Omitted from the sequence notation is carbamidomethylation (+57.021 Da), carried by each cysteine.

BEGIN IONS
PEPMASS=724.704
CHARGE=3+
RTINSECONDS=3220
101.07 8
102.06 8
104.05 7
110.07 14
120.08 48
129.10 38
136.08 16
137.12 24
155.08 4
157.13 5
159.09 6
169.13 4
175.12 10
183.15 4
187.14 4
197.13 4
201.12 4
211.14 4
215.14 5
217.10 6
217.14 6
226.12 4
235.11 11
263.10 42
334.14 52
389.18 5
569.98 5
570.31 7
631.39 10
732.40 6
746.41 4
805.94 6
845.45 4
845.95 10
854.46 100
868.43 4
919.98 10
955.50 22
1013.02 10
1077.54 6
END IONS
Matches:
* FDAMPFTLRAFEDEKKAR | 99%
Elemental formula: C98H150N26O28S
Stretches of unproven order: T7-E12, E14-A17
Assigned peaks:
ion	m/z
immonium E	102.06
immonium M	104.05
immonium F	120.08
y1	175.12
TL-28 internal	187.14
TL-18 internal	197.13
TL internal	215.14
a2	235.11
b2	263.10
b3	334.14
y5	631.39
y12(2+)	732.40
y6	746.41
y13(2+)	805.94
y14-18(2+)	845.45
y14-17(2+)	845.95
y14(2+)	854.46
y15(2+)	919.98
y16(2+)	955.50
y17(2+)	1013.02

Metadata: Organism(s): Homo sapiens. Recorded for this sample: strain: MCF-7; material: cell lysate; method: SILAC, Q Exactive; silac pair: MCF-7 vs MCF-7 control. Proteins were digested with trypsin. Precursors were fragmented using HCD.